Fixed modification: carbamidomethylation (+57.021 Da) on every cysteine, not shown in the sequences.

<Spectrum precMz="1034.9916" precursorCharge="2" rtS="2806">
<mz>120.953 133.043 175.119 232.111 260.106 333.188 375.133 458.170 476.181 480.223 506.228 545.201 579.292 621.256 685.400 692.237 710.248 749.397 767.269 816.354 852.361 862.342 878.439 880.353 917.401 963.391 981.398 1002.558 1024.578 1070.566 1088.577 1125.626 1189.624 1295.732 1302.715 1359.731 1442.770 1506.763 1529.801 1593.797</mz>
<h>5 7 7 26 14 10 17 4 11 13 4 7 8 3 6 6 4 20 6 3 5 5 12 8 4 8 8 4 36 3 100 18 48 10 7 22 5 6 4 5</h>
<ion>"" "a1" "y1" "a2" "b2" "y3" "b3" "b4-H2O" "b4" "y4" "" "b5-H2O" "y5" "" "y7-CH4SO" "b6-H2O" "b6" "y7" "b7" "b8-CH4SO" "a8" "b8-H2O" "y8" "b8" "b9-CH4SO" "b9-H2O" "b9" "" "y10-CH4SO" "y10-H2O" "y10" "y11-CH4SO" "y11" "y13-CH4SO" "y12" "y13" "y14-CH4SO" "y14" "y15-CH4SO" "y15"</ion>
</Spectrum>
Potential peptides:
#1 CVDTSM(ox)GLTPLEGLVM(ox)GTR (99%)
Chemical formula: C84H145N23O31S3; Precursor error: +2.3 ppm; Matched intensity: 97%; Cleavages seen: 14 of 18; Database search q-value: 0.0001; Organism: Kitasatospora purpeofusca; Precursor neutral mass: 2067.969 Da; Order not fixed by the main ion series: C1-V2, P10-L11, G13-L14, G17-T18

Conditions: The proteins underwent trypsin digestion. The fragmentation method was HCD, and the measurements were made on Orbitrap Exploris 480.